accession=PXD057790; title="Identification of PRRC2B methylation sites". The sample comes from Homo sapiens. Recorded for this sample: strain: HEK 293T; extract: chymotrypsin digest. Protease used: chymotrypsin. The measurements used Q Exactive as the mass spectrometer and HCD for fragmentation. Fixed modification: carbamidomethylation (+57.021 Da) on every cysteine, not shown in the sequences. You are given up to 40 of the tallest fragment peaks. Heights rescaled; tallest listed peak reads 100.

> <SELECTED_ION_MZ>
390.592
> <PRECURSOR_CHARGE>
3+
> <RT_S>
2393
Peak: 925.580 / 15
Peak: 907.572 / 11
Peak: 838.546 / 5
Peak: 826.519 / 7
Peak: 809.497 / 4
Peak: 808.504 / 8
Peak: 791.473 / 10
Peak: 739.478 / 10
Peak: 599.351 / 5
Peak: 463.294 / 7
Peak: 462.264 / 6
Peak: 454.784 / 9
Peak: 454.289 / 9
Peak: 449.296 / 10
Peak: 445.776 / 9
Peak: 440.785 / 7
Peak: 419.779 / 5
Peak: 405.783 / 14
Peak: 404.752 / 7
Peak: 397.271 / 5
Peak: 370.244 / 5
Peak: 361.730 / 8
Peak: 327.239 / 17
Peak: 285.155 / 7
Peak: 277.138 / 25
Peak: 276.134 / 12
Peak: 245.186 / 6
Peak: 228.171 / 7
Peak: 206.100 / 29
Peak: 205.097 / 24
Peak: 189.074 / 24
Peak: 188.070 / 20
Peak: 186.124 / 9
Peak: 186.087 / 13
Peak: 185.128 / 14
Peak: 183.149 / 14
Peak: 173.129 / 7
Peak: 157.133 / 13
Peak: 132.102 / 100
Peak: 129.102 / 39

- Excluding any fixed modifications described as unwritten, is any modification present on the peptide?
  No, nothing to report.

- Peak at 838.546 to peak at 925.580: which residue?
  Gap 87.034: serine (S), residue mass 87.032.

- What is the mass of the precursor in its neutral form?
  The neutral mass is 1168.754 Da, from (m/z − 1.00728) × 3.

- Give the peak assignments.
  [(132.102, "y1"), (245.186, "y2"), (228.171, "b2"), (327.239, "b3"), (739.478, "b7"), (370.244, "b7++"), (838.546, "b8"), (419.779, "b8++"), (925.580, "b9"), (463.294, "b9++"), (361.730, "b7-NH3++"), (907.572, "b9-H2O"), (454.289, "b9-H2O++"), (454.784, "b9-NH3++"), (186.087, "int(AN)"), (285.155, "int(VAN)")]

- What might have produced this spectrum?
  KVVKVANVSLL
How sure: 0.99

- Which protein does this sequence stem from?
  Small ribosomal subunit protein uS12 (RPS23, P62266), residues 121 to 131.

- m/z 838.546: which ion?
  m/z: 838.546 | Ion: b8 | Description: the first 8 residues (KVVKVANV), charge 1+

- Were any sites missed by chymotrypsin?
  Missed cleavages: 1; C-terminal to L10.